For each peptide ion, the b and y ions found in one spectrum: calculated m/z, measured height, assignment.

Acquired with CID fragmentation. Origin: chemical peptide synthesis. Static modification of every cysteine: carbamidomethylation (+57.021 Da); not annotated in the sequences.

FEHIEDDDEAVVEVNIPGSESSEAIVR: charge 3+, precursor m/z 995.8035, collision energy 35
{387.2714, 2} y3
{458.3085, 3} y4
{489.2485, 5} y9++
{527.2612, 1} b4
{565.7173, 1} b9++
{566.2856, 19} y11++
{587.3511, 2} y5
{601.2358, 2} b10++
{622.8277, 2} y12++
{650.7700, 2} b11++
{656.3038, 2} b5
{674.3832, 3} y6
{700.3043, 2} b12++
{729.3834, 2} y14++
{761.4152, 6} y7
{764.8256, 7} b13++
{771.3308, 3} b6
{793.9047, 1} y15++
{814.3597, 5} b14++
{843.4388, 3} y16++
{871.3812, 13} b15++
{886.3577, 3} b7
{890.4578, 4} y8
{892.9731, 4} y17++
{928.4916, 68} y18++
{976.4496, 4} b17++
{977.4898, 17} y9
{1034.5112, 5} y10
{1048.4763, 2} b19++
{1050.5264, 2} y20++
{1112.9977, 7} b20++
{1131.5641, 100} y11
{1156.5137, 3} b21++
{1200.0297, 2} b22++
{1201.4644, 11} b10
{1230.0746, 3} y23++
{1244.6481, 5} y12
{1264.5510, 5} b23++
{1300.0696, 1} b24++
{1300.5328, 8} b11
{1355.1461, 2} y25++
{1356.6116, 3} b25++
{1358.6910, 8} y13
{1399.6012, 8} b12
{1406.1458, 2} b26++
{1457.7594, 2} y14
{1528.6438, 3} b13
{1586.8020, 2} y15
{1627.7123, 2} b14
{1854.8392, 6} b16
{1855.9760, 4} y18

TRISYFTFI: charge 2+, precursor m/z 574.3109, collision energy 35
{258.1561, 3} b2
{279.1703, 38} y2
{371.2401, 3} b3
{380.2180, 14} y3
{435.2294, 6} b7++
{458.2722, 6} b4
{508.7636, 100} b8++
{527.2864, 23} y4
{621.3355, 26} b5
{690.3497, 5} y5
{768.4039, 37} b6
{777.3818, 2} y6
{869.4516, 65} b7
{890.4658, 6} y7
{1016.5200, 46} b8

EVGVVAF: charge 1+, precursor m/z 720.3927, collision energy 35
{229.1183, 3} b2
{286.1397, 3} b3
{336.1918, 9} y3
{385.2082, 32} b4
{435.2602, 2} y4
{484.2766, 66} b5
{492.2816, 8} y5
{555.3137, 100} b6

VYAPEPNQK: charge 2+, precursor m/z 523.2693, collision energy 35
{263.1390, 52} b2
{334.1761, 43} b3
{356.6848, 19} y6++
{392.2034, 42} y7++
{431.2289, 3} b4
{473.7351, 5} y8++
{486.2671, 11} y4
{560.2715, 4} b5
{615.3097, 2} y5
{712.3624, 100} y6
{783.3995, 53} y7
{899.4258, 2} b8
{946.4629, 1} y8

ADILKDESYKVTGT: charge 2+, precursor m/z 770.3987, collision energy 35
{278.1347, 2} y3
{300.1554, 30} b3
{377.2031, 5} y4
{413.2395, 22} b4
{442.7216, 1} y8++
{505.2980, 20} y5
{518.2533, 2} b9++
{541.3344, 7} b5
{564.2826, 24} y10++
{582.3008, 8} b10++
{620.8246, 26} y11++
{631.8350, 49} b11++
{656.3614, 28} b6
{668.3614, 43} y6
{677.3666, 100} y12++
{682.3588, 35} b12++
{710.8696, 66} b13++
{734.8801, 9} y13++
{755.3934, 23} y7
{785.4039, 18} b7
{872.4360, 12} b8
{884.4360, 24} y8
{999.4630, 75} y9
{1035.4993, 38} b9
{1127.5579, 38} y10
{1163.5942, 36} b10
{1240.6420, 9} y11
{1262.6627, 24} b11
{1363.7103, 2} b12

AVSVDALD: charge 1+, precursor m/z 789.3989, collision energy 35
{357.2133, 3} b4
{433.1929, 3} y4
{472.2402, 8} b5
{532.2613, 6} y5
{543.2773, 26} b6
{619.2933, 14} y6
{656.3614, 100} b7
{718.3618, 36} y7

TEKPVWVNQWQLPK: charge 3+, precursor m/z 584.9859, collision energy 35
{231.0975, 6} b2
{243.1577, 4} y4++
{244.1656, 42} y2
{336.1974, 3} y5++
{357.2496, 43} y3
{359.1925, 5} b3
{371.2001, 12} b6++
{400.2267, 6} y6++
{420.7343, 35} b7++
{456.2453, 2} b4
{457.2481, 40} y7++
{477.7558, 21} b8++
{485.3082, 27} y4
{506.7823, 24} y8++
{541.7851, 59} b9++
{555.3137, 13} b5
{599.8220, 7} y9++
{634.8248, 18} b10++
{649.3562, 1} y10++
{671.3875, 72} y5
{697.8826, 9} y11++
{698.8541, 45} b11++
{741.3930, 55} b6
{755.3961, 100} b12++
{761.9301, 40} y12++
{799.4461, 26} y6
{803.9225, 11} b13++
{826.4514, 4} y13++
{840.4614, 36} b7
{913.4890, 52} y7
{954.5043, 11} b8
{1012.5574, 3} y8
{1082.5629, 3} b9
{1268.6422, 4} b10

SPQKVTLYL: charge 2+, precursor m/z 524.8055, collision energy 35
{185.0921, 7} b2
{295.1652, 85} y2
{313.1506, 3} b3
{377.7265, 3} b7++
{408.2493, 11} y3
{432.7631, 22} y7++
{441.2456, 21} b4
{459.2582, 100} b8++
{481.2895, 38} y8++
{509.2970, 14} y4
{540.3140, 23} b5
{608.3654, 5} y5
{641.3617, 19} b6
{736.4603, 37} y6
{754.4457, 95} b7
{864.5189, 15} y7
{917.5091, 45} b8

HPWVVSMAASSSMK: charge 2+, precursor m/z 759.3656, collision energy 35
{235.1190, 26} b2
{365.1853, 1} y3
{452.2173, 2} y4
{520.2667, 2} b4
{539.2494, 3} y5
{610.2865, 4} y6
{619.3351, 1} b5
{642.3098, 1} y12++
{681.3236, 6} y7
{690.8361, 80} y13++
{706.3671, 1} b6
{812.3641, 4} y8
{837.4076, 1} b7
{899.3961, 12} y9
{908.4447, 2} b8
{979.4818, 2} b9
{998.4645, 15} y10
{1097.5330, 22} y11
{1283.6123, 100} y12
{1371.6184, 1} b13
{1380.6650, 8} y13

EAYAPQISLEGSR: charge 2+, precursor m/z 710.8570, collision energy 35
{319.1725, 6} y3
{364.1503, 8} b3
{435.1874, 10} b4
{448.2150, 6} y4
{493.7669, 48} y9++
{529.2855, 12} y10++
{561.2991, 6} y5
{610.8171, 11} y11++
{648.3311, 29} y6
{660.2988, 2} b6
{761.4152, 10} y7
{773.3828, 7} b7
{860.4149, 2} b8
{889.4738, 6} y8
{973.4989, 2} b9
{986.5266, 100} y9
{1057.5636, 13} y10
{1102.5415, 2} b10
{1220.6270, 3} y11

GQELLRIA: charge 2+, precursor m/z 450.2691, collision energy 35
{186.0873, 36} b2
{203.1390, 21} y2
{315.1299, 22} b3
{349.2032, 37} b6++
{357.7291, 1} y6++
{359.2401, 44} y3
{405.7452, 100} b7++
{421.7584, 3} y7++
{428.2140, 43} b4
{472.3242, 47} y4
{541.2980, 24} b5
{585.4083, 43} y5
{697.3992, 51} b6
{714.4509, 78} y6
{810.4832, 8} b7

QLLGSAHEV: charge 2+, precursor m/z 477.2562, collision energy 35
{228.1161, 3} y4++
{242.1499, 3} b2
{247.1288, 9} y2
{271.6321, 1} y5++
{300.1428, 4} y6++
{355.2340, 21} b3
{356.6848, 22} y7++
{384.1878, 34} y3
{412.2554, 4} b4
{413.2269, 4} y8++
{418.7167, 100} b8++
{455.2249, 37} y4
{542.2569, 12} y5
{570.3246, 1} b6
{599.2784, 24} y6
{712.3624, 10} y7
{836.4261, 18} b8

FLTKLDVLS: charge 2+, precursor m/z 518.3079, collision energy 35
{219.1339, 10} y2
{261.1598, 19} b2
{318.2024, 1} y3
{359.7103, 1} b6++
{362.2074, 4} b3
{409.2445, 8} b7++
{433.2293, 4} y4
{444.7737, 3} y8++
{465.7866, 100} b8++
{490.3024, 36} b4
{546.3134, 2} y5
{603.3865, 5} b5
{674.4083, 7} y6
{718.4134, 6} b6
{775.4560, 65} y7
{817.4818, 57} b7
{888.5400, 2} y8
{930.5659, 38} b8

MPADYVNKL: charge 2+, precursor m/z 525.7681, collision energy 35
{229.1005, 4} b2
{260.1969, 3} y2
{300.1376, 7} b3
{374.2398, 6} y3
{411.7214, 2} y7++
{415.1646, 9} b4
{460.2207, 100} b8++
{473.3082, 6} y4
{578.2279, 6} b5
{636.3715, 12} y5
{677.2963, 12} b6
{751.3985, 11} y6
{791.3392, 9} b7
{822.4356, 21} y7
{919.4342, 37} b8